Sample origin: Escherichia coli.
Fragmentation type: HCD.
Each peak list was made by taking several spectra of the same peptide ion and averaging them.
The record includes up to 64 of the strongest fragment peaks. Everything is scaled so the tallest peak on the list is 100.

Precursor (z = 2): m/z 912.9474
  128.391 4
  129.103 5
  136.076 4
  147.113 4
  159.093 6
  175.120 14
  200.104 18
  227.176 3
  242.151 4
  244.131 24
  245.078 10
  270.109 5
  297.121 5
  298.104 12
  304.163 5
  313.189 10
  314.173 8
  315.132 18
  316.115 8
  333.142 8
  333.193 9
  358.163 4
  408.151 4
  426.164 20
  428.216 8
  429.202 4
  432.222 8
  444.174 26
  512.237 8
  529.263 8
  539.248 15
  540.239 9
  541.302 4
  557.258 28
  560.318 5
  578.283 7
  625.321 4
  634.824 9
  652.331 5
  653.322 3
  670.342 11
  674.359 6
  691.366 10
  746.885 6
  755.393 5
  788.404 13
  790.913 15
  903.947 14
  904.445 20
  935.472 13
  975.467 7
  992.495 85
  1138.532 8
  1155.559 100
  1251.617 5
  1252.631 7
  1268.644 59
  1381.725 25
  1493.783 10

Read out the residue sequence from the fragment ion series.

From precursor m/z 912.9474 and charge 2+, the neutral mass comes to 1823.880 Da.

Stepping through the y ions from the C-terminus, beginning from water plus a proton (19.018):
y1 175.120: +156.102 = R
y2 304.163: +129.043 = E
y3 432.222: +128.059 = Q
y4 560.318: +128.096 = K
y5 674.359: +114.041 = N
y6 788.404: +114.045 = N
y7 935.472: +147.068 = F
y8 992.495: +57.023 = G
y9 1155.559: +163.064 = Y
y10 1268.644: +113.085 = L/I
y11 1381.725: +113.081 = L/I
How far from the last y ion to MH+? 443.16 = unidentified residues

Series: b; read from: N-terminus; start: a proton (1.007):
b2 245.078: +244.071 = possibly D + E, or M(+15.99) + P
b3 316.115: +71.037 = A
b4 444.174: +128.059 = Q
b5 557.258: +113.084 = L/I
b6 670.342: +113.084 = L/I

Result: {244.071}AQLLYGFNNKQER, incomplete where a mass is shown. I and L are not distinguished.

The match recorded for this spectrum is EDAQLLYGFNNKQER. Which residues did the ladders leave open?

The gap of 244.071 is ED, calculated 244.070.
Its calculated mass is 1823.880 Da, and the precursor gives 1823.880.

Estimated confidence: firm
Identified fragments:
136.08	imm(Y)
175.12	y1+
200.10	int AQ
227.18	int LL
242.15	int QL
245.08	b2+
298.10	b3-H2O+
304.16	y2+
313.19	int AQL
315.13	int DAQ
316.12	b3+
426.16	b4-H2O+
428.22	int DAQL
432.22	y3+
444.17	b4+
529.26	a5+
539.25	b5-H2O+
557.26	b5+
560.32	y4+
578.28	y9++
634.82	y10++
652.33	b6-H2O+
653.32	b6-NH3+
670.34	b6+
674.36	y5+
691.37	y11++
746.89	y12-NH3++
755.39	y12++
788.40	y6+
790.91	y13++
903.95	parent-H2O++
904.45	parent-NH3++
935.47	y7+
975.47	y8-NH3+
992.50	y8+
1138.53	y9-NH3+
1155.56	y9+
1251.62	y10-NH3+
1268.64	y10+
1381.73	y11+